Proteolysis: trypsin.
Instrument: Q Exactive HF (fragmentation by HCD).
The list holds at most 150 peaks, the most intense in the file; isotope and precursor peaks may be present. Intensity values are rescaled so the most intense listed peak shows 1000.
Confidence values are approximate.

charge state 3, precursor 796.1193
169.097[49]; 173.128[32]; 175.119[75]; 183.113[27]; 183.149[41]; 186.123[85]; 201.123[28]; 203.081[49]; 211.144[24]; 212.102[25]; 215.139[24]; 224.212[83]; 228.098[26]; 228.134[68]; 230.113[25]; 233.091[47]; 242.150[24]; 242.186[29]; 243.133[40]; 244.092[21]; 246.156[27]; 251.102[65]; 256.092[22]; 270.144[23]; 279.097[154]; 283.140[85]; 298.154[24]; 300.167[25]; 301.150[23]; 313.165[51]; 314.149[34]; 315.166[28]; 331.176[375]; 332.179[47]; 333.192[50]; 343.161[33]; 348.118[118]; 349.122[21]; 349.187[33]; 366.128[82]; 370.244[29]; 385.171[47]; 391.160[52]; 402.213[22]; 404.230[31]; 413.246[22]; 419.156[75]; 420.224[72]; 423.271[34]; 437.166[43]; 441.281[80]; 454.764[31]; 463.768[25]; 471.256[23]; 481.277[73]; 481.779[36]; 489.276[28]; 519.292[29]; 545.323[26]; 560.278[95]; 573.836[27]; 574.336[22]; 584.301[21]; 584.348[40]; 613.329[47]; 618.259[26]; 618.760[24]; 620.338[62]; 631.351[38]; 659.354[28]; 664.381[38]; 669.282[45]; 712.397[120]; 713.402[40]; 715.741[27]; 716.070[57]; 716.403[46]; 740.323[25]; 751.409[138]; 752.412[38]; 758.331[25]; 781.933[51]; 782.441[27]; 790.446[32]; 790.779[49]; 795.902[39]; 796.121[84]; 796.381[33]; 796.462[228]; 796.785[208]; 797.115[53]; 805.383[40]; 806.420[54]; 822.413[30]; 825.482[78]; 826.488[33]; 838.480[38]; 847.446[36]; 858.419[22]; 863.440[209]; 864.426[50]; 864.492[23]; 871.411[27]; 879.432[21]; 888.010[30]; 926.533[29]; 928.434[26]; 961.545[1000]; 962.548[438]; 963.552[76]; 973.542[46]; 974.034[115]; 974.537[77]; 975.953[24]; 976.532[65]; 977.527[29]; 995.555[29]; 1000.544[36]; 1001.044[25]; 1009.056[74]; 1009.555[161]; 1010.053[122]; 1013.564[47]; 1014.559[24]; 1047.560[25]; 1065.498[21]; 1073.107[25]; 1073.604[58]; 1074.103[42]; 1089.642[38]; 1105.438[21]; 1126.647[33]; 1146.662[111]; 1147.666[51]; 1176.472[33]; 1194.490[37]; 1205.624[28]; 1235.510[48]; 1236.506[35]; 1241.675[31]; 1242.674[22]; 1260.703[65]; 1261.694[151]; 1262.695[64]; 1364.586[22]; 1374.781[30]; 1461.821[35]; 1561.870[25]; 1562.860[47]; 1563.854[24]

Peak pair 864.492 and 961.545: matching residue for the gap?
Taking the difference yields 97.053, in agreement with proline (P), residue mass 97.053.

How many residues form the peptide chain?
Peptide length = 24 residues.

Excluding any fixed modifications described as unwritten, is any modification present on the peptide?
Negative.

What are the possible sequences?
AGIKAGDVITSLNGKPISSFAALR, confident, 99%

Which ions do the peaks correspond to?
961.545 (y9+), 962.548 (y9+ M+1), 796.462 (p+++ M+1), 1009.555 (y20++ M+1), 751.409 (y7+), 1010.053 (y20++ M+2), 712.397 (b8+), 1146.662 (y11+), 796.121 (p+++), 441.281 (b5+), 825.482 (b9+), 963.552 (y9+ M+2), 175.119 (y1+), 1009.056 (y20++), 481.277 (y9++), 1260.703 (y12+), 1073.604 (y21++ M+1), 716.070 (y21+++ M+1), 1147.666 (y11+ M+1), 790.779 (p-NH3+++ M+1), 1013.564 (b11+), 1562.860 (y15+ M+1), 613.329 (b7+), 716.403 (y21+++ M+2), 973.542 (y19++), 1074.103 (y21++ M+2), 713.402 (b8+ M+1), 1089.642 (y10+), 664.381 (y6+), 752.412 (y7+ M+1), 481.779 (y9++ M+1), 1000.544 (y20-NH3++), 423.271 (b5-H2O+), 826.488 (b9+ M+1), 343.161 (int AGDV), 1126.647 (b12+), 790.446 (p-NH3+++), 454.764 (b10-H2O++), 995.555 (b11-H2O+), 926.533 (b10+), 370.244 (b4+), 315.166 (int SLN), 573.836 (y11++), 715.741 (y21+++), 545.323 (y10++), 1073.107 (y21++), 1001.044 (y20-NH3++ M+1), 1561.870 (y15+), 463.768 (b10++), 300.167 (int NGK), 1563.854 (y15+ M+2), 242.150 (b3+), 1014.559 (b11+ M+1), 864.492 (y8+), 574.336 (y11++ M+1), 413.246 (b9++), 244.092 (int AGD)